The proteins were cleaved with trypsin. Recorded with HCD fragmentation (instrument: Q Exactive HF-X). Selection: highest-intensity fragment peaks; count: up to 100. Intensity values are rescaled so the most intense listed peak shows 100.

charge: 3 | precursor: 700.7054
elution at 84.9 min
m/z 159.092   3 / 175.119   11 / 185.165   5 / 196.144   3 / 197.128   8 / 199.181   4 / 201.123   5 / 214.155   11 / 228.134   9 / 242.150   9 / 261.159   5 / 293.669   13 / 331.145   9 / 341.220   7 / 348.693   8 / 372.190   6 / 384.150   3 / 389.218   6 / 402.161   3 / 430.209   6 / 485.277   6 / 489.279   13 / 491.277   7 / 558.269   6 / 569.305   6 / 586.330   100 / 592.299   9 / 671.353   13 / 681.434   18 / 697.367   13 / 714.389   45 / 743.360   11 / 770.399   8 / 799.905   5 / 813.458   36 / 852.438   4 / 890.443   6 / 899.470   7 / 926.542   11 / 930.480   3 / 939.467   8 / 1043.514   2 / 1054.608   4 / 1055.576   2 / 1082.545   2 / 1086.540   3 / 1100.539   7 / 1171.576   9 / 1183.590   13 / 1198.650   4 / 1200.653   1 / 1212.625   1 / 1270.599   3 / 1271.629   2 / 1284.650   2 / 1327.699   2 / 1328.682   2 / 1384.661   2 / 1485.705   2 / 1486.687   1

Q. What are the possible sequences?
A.
#1 QLFLITNSPFSFVDKGMR | 0.99

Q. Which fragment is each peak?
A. y1 (175.12) | a2 (214.16) | b2 (242.15) | b3-17 (372.19) | b3 (389.22) | b4-17 (485.28) | y4 (491.28) | y10^2+ (592.30) | y13^2+ (743.36) | y14^2+ (799.91) | b7-17 (813.46) | y7 (852.44) | y8 (939.47) | y9 (1086.54) | y10 (1183.59) | y12 (1384.66) | y13 (1485.71)